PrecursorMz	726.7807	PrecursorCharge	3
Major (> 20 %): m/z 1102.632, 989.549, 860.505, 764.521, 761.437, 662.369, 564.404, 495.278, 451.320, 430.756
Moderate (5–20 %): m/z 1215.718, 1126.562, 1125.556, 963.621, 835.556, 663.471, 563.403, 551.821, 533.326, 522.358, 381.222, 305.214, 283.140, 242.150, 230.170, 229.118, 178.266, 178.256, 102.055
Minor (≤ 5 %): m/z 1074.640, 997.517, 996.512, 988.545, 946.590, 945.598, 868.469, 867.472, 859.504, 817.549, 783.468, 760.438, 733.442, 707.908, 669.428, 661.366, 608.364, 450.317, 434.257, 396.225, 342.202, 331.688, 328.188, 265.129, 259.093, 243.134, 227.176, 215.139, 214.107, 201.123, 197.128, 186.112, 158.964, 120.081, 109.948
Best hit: [+304.2071]-EVEVVEIIQATVIK[+304.2071]
Confidence in the match: 0.99
Competing matches: n/a
PTMs: a TMTpro tag on the N-terminus and a TMTpro tag on K14
Formula: C87[13C]14H174N18[15N]4O29
Precursor mass error: +1.6 ppm
Matched intensity: 67%
Bond coverage: 13 of 13
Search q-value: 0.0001
Protein: Major vault protein (Mvp, Q9EQK5)
Residues: 156-169
Fragment matches:
y1	451.320
y2	564.404
y3	663.471
y4	764.521
y5	835.556
y6	963.621
b1	434.257
b2	533.326
b3	662.369
b4	761.437
b5	860.505
b6	989.549
b7	1102.632
b8	1215.718
y5-18	817.549
y6-18	945.598
y6-17	946.590
a4	733.442
a7	1074.640
internal TV	201.123
internal EI-28	215.139
internal II	227.176
internal VE	229.118
internal IQ	242.150
internal EI	243.134
internal VEV	328.188
internal VEI	342.202
Imm-E	102.055
intact tag	305.214

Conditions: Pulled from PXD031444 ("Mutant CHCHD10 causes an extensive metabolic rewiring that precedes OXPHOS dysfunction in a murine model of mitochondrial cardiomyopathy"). The specimen is from Mus musculus. Sample conditions: material: heart. The protein sample was treated with trypsin for digestion. Fragmentation was carried out by HCD, with Orbitrap Fusion Lumos as the instrument.